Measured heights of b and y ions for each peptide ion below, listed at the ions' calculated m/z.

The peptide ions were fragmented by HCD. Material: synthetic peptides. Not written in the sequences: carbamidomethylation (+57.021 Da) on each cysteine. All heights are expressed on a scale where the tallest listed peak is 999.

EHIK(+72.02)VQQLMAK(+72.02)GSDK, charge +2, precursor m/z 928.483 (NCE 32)
Peak: 147.113 / 252 <y1+>
Peak: 262.140 / 93 <y2+>
Peak: 267.109 / 999 <b2+>
Peak: 349.172 / 147 <y3+>
Peak: 380.193 / 659 <b3+>
Peak: 406.193 / 273 <y4+>
Peak: 468.251 / 10 <b7++>
Peak: 580.309 / 232 <b4+>
Peak: 589.298 / 4 <y10++>
Peak: 606.309 / 122 <y5+>
Peak: 677.346 / 210 <y6+>
Peak: 679.377 / 214 <b5+>
Peak: 738.890 / 7 <y12++>
Peak: 808.387 / 112 <y7+>
Peak: 863.961 / 60 <y14++>
Peak: 921.471 / 136 <y8+>
Peak: 935.495 / 86 <b7+>
Peak: 1048.579 / 104 <b8+>
Peak: 1049.530 / 48 <y9+>
Peak: 1177.588 / 216 <y10+>
Peak: 1250.656 / 11 <b10+>
Peak: 1276.657 / 113 <y11+>
Peak: 1476.773 / 170 <y12+>
Peak: 1507.794 / 4 <b12+>
Peak: 1589.857 / 40 <y13+>

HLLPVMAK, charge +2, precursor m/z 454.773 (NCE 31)
Peak: 147.113 / 971 <y1+>
Peak: 218.150 / 457 <y2+>
Peak: 251.150 / 999 <b2+>
Peak: 273.159 / 24 <y5++>
Peak: 329.701 / 16 <y6++>
Peak: 349.190 / 214 <y3+>
Peak: 364.234 / 363 <b3+>
Peak: 448.259 / 75 <y4+>
Peak: 461.287 / 61 <b4+>
Peak: 545.312 / 599 <y5+>
Peak: 560.355 / 285 <b5+>
Peak: 658.396 / 516 <y6+>
Peak: 691.396 / 161 <b6+>
Peak: 762.433 / 131 <b7+>
Peak: 771.480 / 214 <y7+>

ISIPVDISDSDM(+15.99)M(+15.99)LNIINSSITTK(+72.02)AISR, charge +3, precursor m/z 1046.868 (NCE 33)
Peak: 175.119 / 182 <y1+>
Peak: 201.123 / 210 <b2+>
Peak: 262.151 / 227 <y2+>
Peak: 314.207 / 35 <b3+>
Peak: 375.235 / 136 <y3+>
Peak: 411.260 / 27 <b4+>
Peak: 446.272 / 227 <y4+>
Peak: 510.329 / 31 <b5+>
Peak: 625.356 / 105 <b6+>
Peak: 646.388 / 158 <y5+>
Peak: 738.440 / 43 <b7+>
Peak: 747.436 / 212 <y6+>
Peak: 848.484 / 666 <y7+>
Peak: 961.568 / 273 <y8+>
Peak: 1048.600 / 353 <y9+>
Peak: 1135.632 / 409 <y10+>
Peak: 1249.675 / 999 <y11+>
Peak: 1362.759 / 567 <y12+>
Peak: 1475.843 / 122 <y13+>
Peak: 1589.886 / 130 <y14+>
Peak: 1702.970 / 32 <y15+>

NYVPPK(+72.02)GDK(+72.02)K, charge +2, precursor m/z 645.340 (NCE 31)
Peak: 147.113 / 63 <y1+>
Peak: 278.114 / 401 <b2+>
Peak: 347.229 / 85 <y2+>
Peak: 377.182 / 391 <b3+>
Peak: 386.205 / 3 <b6++>
Peak: 408.727 / 20 <y6++>
Peak: 457.253 / 327 <y7++>
Peak: 462.256 / 9 <y3+>
Peak: 472.230 / 20 <b8++>
Peak: 474.235 / 3 <b4+>
Peak: 506.787 / 6 <y8++>
Peak: 519.277 / 16 <y4+>
Peak: 719.393 / 31 <y5+>
Peak: 816.446 / 133 <y6+>
Peak: 913.499 / 999 <y7+>
Peak: 1012.567 / 87 <y8+>

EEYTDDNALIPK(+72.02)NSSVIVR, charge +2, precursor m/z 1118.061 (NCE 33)
Peak: 175.119 / 69 <y1+>
Peak: 259.092 / 46 <b2+>
Peak: 274.187 / 16 <y2+>
Peak: 387.271 / 21 <y3+>
Peak: 422.156 / 14 <b3+>
Peak: 486.340 / 8 <y4+>
Peak: 523.203 / 8 <b4+>
Peak: 536.311 / 8 <y9++>
Peak: 573.372 / 11 <y5+>
Peak: 660.404 / 22 <y6+>
Peak: 774.447 / 25 <y7+>
Peak: 867.300 / 6 <b7+>
Peak: 938.337 / 47 <b8+>
Peak: 974.563 / 14 <y8+>
Peak: 1051.422 / 20 <b9+>
Peak: 1071.616 / 999 <y9+>
Peak: 1184.700 / 173 <y10+>
Peak: 1297.784 / 106 <y11+>
Peak: 1368.821 / 37 <y12+>
Peak: 1482.864 / 24 <y13+>
Peak: 1597.891 / 12 <y14+>
Peak: 1712.918 / 15 <y15+>
Peak: 1813.965 / 8 <y16+>

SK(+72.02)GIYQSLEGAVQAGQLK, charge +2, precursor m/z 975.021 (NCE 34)
Peak: 147.113 / 78 <y1+>
Peak: 260.197 / 92 <y2+>
Peak: 288.155 / 491 <b2+>
Peak: 345.177 / 999 <b3+>
Peak: 445.277 / 206 <y4+>
Peak: 458.261 / 193 <b4+>
Peak: 516.314 / 264 <y5+>
Peak: 644.373 / 282 <y6+>
Peak: 743.441 / 214 <y7+>
Peak: 814.478 / 77 <y8+>
Peak: 871.500 / 409 <y9+>
Peak: 1000.542 / 278 <y10+>
Peak: 1113.626 / 212 <y11+>
Peak: 1200.658 / 396 <y12+>
Peak: 1206.600 / 36 <b11+>
Peak: 1328.717 / 170 <y13+>
Peak: 1491.780 / 389 <y14+>
Peak: 1661.886 / 74 <y16+>

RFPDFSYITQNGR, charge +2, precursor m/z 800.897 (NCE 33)
Peak: 175.119 / 480 <y1+>
Peak: 304.177 / 84 <b2+>
Peak: 516.257 / 884 <b4+>
Peak: 575.290 / 112 <y5+>
Peak: 851.437 / 79 <y7+>
Peak: 913.420 / 155 <b7+>
Peak: 938.469 / 101 <y8+>
Peak: 1026.504 / 223 <b8+>
Peak: 1085.537 / 999 <y9+>
Peak: 1127.552 / 125 <b9+>
Peak: 1200.564 / 92 <y10+>
Peak: 1297.617 / 499 <y11+>
Peak: 1444.686 / 286 <y12+>

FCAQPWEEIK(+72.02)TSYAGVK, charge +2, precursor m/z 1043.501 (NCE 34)
Peak: 147.113 / 191 <y1+>
Peak: 246.181 / 58 <y2+>
Peak: 303.203 / 206 <y3+>
Peak: 374.240 / 250 <y4+>
Peak: 537.303 / 176 <y5+>
Peak: 624.335 / 319 <y6+>
Peak: 725.383 / 561 <y7+>
Peak: 790.404 / 101 <y13++>
Peak: 925.499 / 559 <y8+>
Peak: 1038.583 / 242 <y9+>
Peak: 1167.626 / 338 <y10+>
Peak: 1296.668 / 388 <y11+>
Peak: 1482.747 / 157 <y12+>
Peak: 1579.800 / 999 <y13+>
Peak: 1778.896 / 49 <y15+>

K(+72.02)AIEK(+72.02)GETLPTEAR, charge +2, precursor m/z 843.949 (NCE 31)
Peak: 175.119 / 831 <y1+>
Peak: 246.156 / 148 <y2+>
Peak: 272.160 / 632 <b2+>
Peak: 385.245 / 670 <b3+>
Peak: 476.246 / 67 <y4+>
Peak: 514.287 / 231 <b4+>
Peak: 573.299 / 831 <y5+>
Peak: 587.309 / 27 <y10++>
Peak: 651.830 / 11 <y11++>
Peak: 686.383 / 205 <y6+>
Peak: 708.372 / 15 <y12++>
Peak: 714.403 / 111 <b5+>
Peak: 721.375 / 31 <b12++>
Peak: 743.891 / 11 <y13++>
Peak: 771.425 / 45 <b6+>
Peak: 787.431 / 424 <y7+>
Peak: 900.467 / 14 <b7+>
Peak: 916.473 / 150 <y8+>
Peak: 973.495 / 999 <y9+>
Peak: 1001.515 / 4 <b8+>
Peak: 1114.599 / 34 <b9+>
Peak: 1173.611 / 370 <y10+>
Peak: 1302.654 / 405 <y11+>
Peak: 1415.738 / 173 <y12+>
Peak: 1486.775 / 60 <y13+>

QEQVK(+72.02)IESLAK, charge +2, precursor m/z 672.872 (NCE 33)
Peak: 147.113 / 374 <y1+>
Peak: 218.150 / 403 <y2+>
Peak: 258.108 / 334 <b2+>
Peak: 331.234 / 131 <y3+>
Peak: 386.167 / 162 <b3+>
Peak: 418.266 / 476 <y4+>
Peak: 430.758 / 55 <y7++>
Peak: 480.292 / 68 <y8++>
Peak: 485.235 / 57 <b4+>
Peak: 547.309 / 519 <y5+>
Peak: 660.393 / 692 <y6+>
Peak: 685.352 / 55 <b5+>
Peak: 860.509 / 999 <y7+>
Peak: 959.577 / 387 <y8+>
Peak: 1087.636 / 232 <y9+>
Peak: 1216.678 / 55 <y10+>

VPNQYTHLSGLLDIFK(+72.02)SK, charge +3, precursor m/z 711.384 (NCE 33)
Peak: 147.113 / 732 <y1+>
Peak: 197.128 / 999 <b2+>
Peak: 234.145 / 306 <y2+>
Peak: 434.261 / 384 <y3+>
Peak: 581.329 / 650 <y4+>
Peak: 694.413 / 365 <y5+>
Peak: 776.412 / 659 <b14++>
Peak: 809.440 / 703 <y6+>
Peak: 922.524 / 388 <y7+>
Peak: 968.512 / 321 <y16++>
Peak: 1179.662 / 646 <y10+>
Peak: 1551.817 / 275 <b14+>

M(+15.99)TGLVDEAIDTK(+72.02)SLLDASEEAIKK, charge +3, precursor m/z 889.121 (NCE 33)
Peak: 147.113 / 482 <y1+>
Peak: 249.090 / 999 <b2+>
Peak: 275.208 / 198 <y2+>
Peak: 306.112 / 290 <b3+>
Peak: 419.196 / 379 <b4+>
Peak: 518.264 / 240 <b5+>
Peak: 717.414 / 125 <y6+>
Peak: 802.941 / 228 <y14++>
Peak: 804.446 / 330 <y7+>
Peak: 833.371 / 124 <b8+>
Peak: 875.483 / 470 <y8+>
Peak: 946.455 / 94 <b9+>
Peak: 952.515 / 192 <y17++>
Peak: 990.510 / 942 <y9+>
Peak: 1017.036 / 100 <y18++>
Peak: 1074.550 / 291 <y19++>
Peak: 1103.594 / 664 <y10+>
Peak: 1216.678 / 369 <y11+>
Peak: 1303.710 / 821 <y12+>
Peak: 1503.826 / 145 <y13+>
Peak: 1604.874 / 206 <y14+>
Peak: 1719.901 / 270 <y15+>